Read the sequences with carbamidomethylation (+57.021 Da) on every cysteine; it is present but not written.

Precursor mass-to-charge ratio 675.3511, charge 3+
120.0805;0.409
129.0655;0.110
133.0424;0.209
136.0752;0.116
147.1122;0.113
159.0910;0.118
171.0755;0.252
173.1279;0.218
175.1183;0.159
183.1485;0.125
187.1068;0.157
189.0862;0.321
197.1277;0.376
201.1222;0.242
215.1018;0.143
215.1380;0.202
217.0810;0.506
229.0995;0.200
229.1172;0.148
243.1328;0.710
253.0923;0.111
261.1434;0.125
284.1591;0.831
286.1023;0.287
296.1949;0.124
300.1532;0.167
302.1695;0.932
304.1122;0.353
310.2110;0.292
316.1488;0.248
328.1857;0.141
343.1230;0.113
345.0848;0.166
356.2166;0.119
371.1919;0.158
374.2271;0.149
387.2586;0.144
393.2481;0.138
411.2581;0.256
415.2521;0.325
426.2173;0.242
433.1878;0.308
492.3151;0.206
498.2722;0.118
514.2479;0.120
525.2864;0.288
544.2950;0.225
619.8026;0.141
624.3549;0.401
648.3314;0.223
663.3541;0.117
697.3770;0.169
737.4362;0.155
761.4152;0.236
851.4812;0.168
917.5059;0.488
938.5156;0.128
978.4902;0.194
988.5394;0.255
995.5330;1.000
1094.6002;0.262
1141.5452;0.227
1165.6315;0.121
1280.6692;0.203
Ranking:
1) TDSIDVLDAVGSNIVVNHR: 0.99
Mods: none; Molecular formula: C85H142N26O31; Calculated monoisotopic mass: 2023.0334 Da; Mass error: -1.0 ppm; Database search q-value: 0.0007; Observed mass: 2023.031 Da; Residues the ladder does not order: T1-D2, I4-V6, N17-H18
Fragment matches: 175.1183 -> y(1), 189.0862 -> a(2), 217.0810 -> b(2), 286.1023 -> b(3)-18, 300.1532 -> internal LDA, 304.1122 -> b(3), 316.1488 -> internal DSI, 328.1857 -> internal IDV, 426.2173 -> y(3), 498.2722 -> y(9)^2, 525.2864 -> y(4), 624.3549 -> y(5), 697.3770 -> y(13)^2, 737.4362 -> y(6), 851.4812 -> y(7), 938.5156 -> y(8), 995.5330 -> y(9), 1094.6002 -> y(10), 1165.6315 -> y(11), 1280.6692 -> y(12)

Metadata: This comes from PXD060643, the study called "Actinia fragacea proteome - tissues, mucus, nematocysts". The sample was obtained from Actinia fragacea. Sample details: extract: SDT buffer protein extract, trypsin digest. The digesting enzyme was trypsin. Spectra were recorded on Q Exactive HF using HCD fragmentation.